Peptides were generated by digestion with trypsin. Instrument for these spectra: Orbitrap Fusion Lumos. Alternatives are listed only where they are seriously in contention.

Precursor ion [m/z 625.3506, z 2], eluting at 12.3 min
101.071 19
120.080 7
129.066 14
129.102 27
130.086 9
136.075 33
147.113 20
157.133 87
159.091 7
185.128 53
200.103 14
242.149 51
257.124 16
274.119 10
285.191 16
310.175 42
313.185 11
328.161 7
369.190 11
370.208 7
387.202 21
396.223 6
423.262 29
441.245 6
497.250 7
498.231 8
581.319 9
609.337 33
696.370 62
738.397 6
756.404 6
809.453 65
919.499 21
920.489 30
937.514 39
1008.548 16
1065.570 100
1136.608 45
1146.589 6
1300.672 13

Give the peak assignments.
y_1 +K	147.113
y_2 +Y	310.175
y_3 +L	423.262
y_4 +W	609.337
y_5 +S	696.370
y_6 +L	809.453
y_7 +Q	937.514
y_8 +A	1008.548
y_9 +G	1065.570
y_10 +A	1136.608
b_2 +LA	185.128
b_3 +G	242.149
b_4 +A	313.185
b_5 +Q	441.245
y_1-H2O	129.102
y_1-NH3	130.086
y_6-H2O^2+	396.223
y_7-H2O	919.499
y_7-NH3	920.489
a_2	157.133
a_4	285.191
int. AG	129.066
int. AQ	200.103
int. GAQ	257.124
int. SW	274.119
int. AGAQ	328.161
int. LSW-H2O	369.190
int. GAQL	370.208
int. LSW	387.202
Q immonium	101.071
Y immonium	136.075
W immonium	159.091

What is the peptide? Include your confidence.
LAGAQLSWLYK
ID confidence: very high
Lower-ranked matches: nothing close